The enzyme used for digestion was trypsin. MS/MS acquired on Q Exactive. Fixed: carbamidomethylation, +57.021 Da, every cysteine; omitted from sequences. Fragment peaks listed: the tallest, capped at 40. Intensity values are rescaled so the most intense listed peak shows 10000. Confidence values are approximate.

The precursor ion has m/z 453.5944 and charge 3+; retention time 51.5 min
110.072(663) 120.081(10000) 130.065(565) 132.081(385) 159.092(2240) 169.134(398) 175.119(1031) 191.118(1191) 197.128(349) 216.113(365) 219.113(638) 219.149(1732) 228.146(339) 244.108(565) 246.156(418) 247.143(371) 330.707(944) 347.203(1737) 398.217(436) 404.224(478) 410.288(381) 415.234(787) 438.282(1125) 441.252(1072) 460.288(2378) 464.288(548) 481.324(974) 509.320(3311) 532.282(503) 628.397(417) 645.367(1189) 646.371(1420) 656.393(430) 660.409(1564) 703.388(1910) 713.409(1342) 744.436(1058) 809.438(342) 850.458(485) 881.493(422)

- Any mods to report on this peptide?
  Nope.

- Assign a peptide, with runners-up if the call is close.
  RAPIAFGWLTAR
Certainty: firm, 99%

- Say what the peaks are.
  imm. F at 120.081, imm. W at 159.092, y(1) at 175.119, int GW-CO at 216.113, b(2) at 228.146, int GW at 244.108, y(2) at 246.156, y(3) at 347.203, a(4) at 410.288, b(4) at 438.282, y(4) at 460.288, a(5) at 481.324, b(5) at 509.320, a(6) at 628.397, y(5) at 646.371, b(6) at 656.393, y(6) at 703.388, b(7) at 713.409, y(7) at 850.458
Probably mixed in: FALFHVLQSAAR, charge 3, m/z 453.92; its peaks: b(2) at 219.113, y(4) at 404.224, y(5) at 532.282, y(6) at 645.367, y(7) at 744.436, y(8) at 881.493